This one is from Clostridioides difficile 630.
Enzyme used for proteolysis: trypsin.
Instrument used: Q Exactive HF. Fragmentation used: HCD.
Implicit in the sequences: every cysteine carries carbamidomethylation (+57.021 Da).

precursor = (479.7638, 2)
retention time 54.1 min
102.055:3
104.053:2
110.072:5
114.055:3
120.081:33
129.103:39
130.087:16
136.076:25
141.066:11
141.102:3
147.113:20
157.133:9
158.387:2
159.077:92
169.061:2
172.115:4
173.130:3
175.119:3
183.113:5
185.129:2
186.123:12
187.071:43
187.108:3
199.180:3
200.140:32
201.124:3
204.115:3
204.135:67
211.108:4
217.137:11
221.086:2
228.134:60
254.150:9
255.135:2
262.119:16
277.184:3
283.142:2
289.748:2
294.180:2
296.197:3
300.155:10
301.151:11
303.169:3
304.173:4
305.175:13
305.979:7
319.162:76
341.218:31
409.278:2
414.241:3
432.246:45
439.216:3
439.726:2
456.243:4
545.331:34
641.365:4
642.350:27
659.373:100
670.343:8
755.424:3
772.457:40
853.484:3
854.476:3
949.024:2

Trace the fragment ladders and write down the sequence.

The 2+ precursor at m/z 479.7638 corresponds to a neutral mass of 957.513 Da.

For the y series, read from the C-terminus and start from water plus a proton (19.018):
y1 147.113: +128.095 = K
y2 204.135: +57.022 = G
y3 319.162: +115.027 = D
y4 432.246: +113.084 = L/I
y5 545.331: +113.085 = L/I
y6 659.373: +114.042 = N
y7 772.457: +113.084 = L/I
Whole peptide (MH+) minus the last y ion: 186.06 = a gap, perhaps W, or A + D, or E + G

Start at 1.007 (a proton) and follow the b series from the N-terminus:
b ion 187.071: +186.064 = a gap, perhaps W, or A + D, or E + G
b ion 300.155: +113.084 = L/I

These steps get as far as [186.064]LNLLDGK, leaving the gaps open. L is written for L/I.

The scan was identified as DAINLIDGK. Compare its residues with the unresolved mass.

Gap 186.064 -> DA (186.064)
The whole peptide comes to 957.513 Da, against 957.513 measured.

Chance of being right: 0.99
Fragment annotation: y1 = 147.11 | y2 = 204.14 | y3 = 319.16 | y4 = 432.25 | y5 = 545.33 | y6 = 659.37 | y7 = 772.46 | b2 = 187.07 | b3 = 300.16 | y1-18 = 129.10 | y1-17 = 130.09 | y2-18 = 186.12 | y2-17 = 187.11 | y3-18 = 301.15 | y6-18 = 641.37 | y6-17 = 642.35 | y7-17 = 755.42 | b2-18 = 169.06 | a2 = 159.08 | AI-28 internal = 157.13 | AI internal = 185.13 | IN-28 internal = 200.14 | IN internal = 228.13 | INL internal = 341.22 | NLID internal = 456.24